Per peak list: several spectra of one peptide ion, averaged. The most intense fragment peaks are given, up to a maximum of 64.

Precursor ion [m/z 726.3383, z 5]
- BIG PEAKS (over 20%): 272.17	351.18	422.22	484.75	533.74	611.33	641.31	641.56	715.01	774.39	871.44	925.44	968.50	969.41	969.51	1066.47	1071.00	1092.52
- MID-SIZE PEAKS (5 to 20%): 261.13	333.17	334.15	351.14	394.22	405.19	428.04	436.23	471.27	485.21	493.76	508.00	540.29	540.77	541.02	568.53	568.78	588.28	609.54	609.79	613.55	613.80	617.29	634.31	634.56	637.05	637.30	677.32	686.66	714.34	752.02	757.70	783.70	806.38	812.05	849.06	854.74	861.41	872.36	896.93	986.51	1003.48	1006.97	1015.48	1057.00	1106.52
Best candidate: VNHAPANAQEHEAARPSPQHQYQPPYAS(+79.97)AQPR (confidence 90%)
Cleavages seen: 11 of 31
Taxon: Escherichia coli
Annotation:
261.13: int(PY)
272.17: y2
333.17: b3-H2O
334.15: b3-NH3
351.18: b3
394.22: a4
405.19: b4-NH3
422.22: b4
436.23: y8-H3PO4^2
471.27: y4
484.75: y9-H3PO4^2
485.21: y8^2
533.74: y9^2
540.29: y5-H3PO4
611.33: y6-H3PO4
715.01: b20^3
757.70: b21^3
774.39: y7-H3PO4
812.05: b22^3
854.74: b23^3
871.44: y8-H3PO4
872.36: y7
968.50: y9-H3PO4
969.51: y9-H3PO4 isotope
1003.48: b19^2
1066.47: y9

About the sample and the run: organism=Escherichia coli. MS/MS fragmentation: HCD.